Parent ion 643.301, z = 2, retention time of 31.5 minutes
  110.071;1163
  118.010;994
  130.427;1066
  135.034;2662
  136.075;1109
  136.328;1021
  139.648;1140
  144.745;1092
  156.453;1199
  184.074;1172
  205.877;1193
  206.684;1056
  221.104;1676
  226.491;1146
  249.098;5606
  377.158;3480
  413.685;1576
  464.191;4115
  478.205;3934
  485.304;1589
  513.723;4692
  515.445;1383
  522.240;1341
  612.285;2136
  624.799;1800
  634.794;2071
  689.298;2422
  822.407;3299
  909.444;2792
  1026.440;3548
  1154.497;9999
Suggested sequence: (pyro)-QHQSPQHEAQL, firm
Share of listed intensity explained: 66% | Backbone bonds with an ion: 8 of 10 | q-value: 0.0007 | Source protein: Suppressor of tumorigenicity 7 protein-like (ST7L, Q8TDW4) | Position in protein: 275-285 | Organism: Homo sapiens | Measured neutral mass: 1284.587 Da
Peak annotations: 110.071 [H immonium]; 221.104 [a2]; 249.098 [b2]; 377.158 [b3]; 413.685 [b7 2+]; 464.191 [b4]; 478.205 [b8 2+]; 513.723 [b9 2+]; 689.298 [b6]; 822.407 [y7]; 909.444 [y8]; 1026.440 [b9]; 1154.497 [b10]

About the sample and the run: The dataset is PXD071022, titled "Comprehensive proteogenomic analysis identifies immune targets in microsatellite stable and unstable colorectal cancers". Sample organism: Homo sapiens. Data were acquired on peptides that had not been treated with a protease. Note that the instrument was Orbitrap Ascend.